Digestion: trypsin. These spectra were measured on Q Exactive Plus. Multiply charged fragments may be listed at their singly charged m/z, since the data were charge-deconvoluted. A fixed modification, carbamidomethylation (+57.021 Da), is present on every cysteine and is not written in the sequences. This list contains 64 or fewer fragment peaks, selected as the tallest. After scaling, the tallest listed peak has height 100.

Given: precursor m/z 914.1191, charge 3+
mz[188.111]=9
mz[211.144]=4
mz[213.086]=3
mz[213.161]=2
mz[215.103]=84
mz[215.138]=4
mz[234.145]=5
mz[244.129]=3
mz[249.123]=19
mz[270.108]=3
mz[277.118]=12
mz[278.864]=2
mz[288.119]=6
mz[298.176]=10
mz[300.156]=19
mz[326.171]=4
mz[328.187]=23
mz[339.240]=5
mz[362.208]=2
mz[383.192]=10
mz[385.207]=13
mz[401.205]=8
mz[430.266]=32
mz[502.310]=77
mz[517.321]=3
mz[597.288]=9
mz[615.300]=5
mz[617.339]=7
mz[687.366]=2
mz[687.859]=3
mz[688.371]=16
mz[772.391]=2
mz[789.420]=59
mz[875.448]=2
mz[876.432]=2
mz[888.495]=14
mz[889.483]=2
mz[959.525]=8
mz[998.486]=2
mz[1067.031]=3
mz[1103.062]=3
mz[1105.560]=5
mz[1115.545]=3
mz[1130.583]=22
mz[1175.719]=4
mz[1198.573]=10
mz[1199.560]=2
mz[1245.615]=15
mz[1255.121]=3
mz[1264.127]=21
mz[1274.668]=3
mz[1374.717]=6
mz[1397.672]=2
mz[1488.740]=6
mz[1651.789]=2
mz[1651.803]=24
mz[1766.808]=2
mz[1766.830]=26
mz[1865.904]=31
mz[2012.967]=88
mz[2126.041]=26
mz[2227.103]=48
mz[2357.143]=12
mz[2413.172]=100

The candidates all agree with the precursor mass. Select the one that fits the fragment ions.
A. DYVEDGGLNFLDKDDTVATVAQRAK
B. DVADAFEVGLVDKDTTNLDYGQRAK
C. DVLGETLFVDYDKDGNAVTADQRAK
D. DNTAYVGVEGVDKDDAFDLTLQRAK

The answer is DVLGETLFVDYDKDGNAVTADQRAK, option C.

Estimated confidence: 99%
Fragment assignments: 2413.172 y22; 2012.967 y18; 215.103 b2; 502.310 y4; 789.420 y7; 2227.103 y20; 1865.904 y17; 1766.830 y16; 2126.041 y19; 1651.803 y15; 328.187 b3; 1130.583 y11; 300.156 internal LGE; 688.371 y6; 1245.615 y12; 888.495 y8; 385.207 b4; 1198.573 y22-NH3²⁺; 597.288 b6-H2O; 959.525 y9; 401.205 internal LGET; 617.339 y5; 288.119 internal GET; 1488.740 y14; 615.300 b6; 215.138 internal TL; 1255.121 y23-NH3²⁺; 244.129 internal DK; 270.108 internal GET-H2O; 998.486 y18-NH3²⁺; 772.391 y7-NH3; 687.366 y13²⁺; 213.161 internal VL; 362.208 internal TLF; 875.448 b8